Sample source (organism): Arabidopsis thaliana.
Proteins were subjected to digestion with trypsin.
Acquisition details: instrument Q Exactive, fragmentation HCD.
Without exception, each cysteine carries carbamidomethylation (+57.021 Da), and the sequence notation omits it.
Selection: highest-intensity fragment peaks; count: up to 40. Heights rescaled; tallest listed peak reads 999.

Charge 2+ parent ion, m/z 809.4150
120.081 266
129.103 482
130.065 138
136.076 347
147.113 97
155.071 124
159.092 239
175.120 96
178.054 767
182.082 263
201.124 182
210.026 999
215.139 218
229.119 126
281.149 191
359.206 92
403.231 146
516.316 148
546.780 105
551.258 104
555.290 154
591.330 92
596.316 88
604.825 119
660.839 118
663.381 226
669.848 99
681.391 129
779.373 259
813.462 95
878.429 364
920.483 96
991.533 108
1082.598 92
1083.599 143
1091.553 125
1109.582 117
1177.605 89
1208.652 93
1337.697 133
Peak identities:
136.08,immonium Y
182.08,y1
159.09,immonium W
663.38,b6-H2O
281.15,y2
555.29,b9++
1337.70,b11
681.39,b6
1091.55,b9-H2O
604.83,b10++
660.84,b11-NH3++
1109.58,b9
546.78,b9-NH3++
1208.65,b10
596.32,b10-NH3++
Ranking:
1. (pyro)-QLKKAEQWNVEVY | fairly confident
Calculated mass: 1616.8199 Da; Intensity explained: 31%; Observed mass: 1616.815 Da; Order taken from the database: Q1-E6, Q7-N9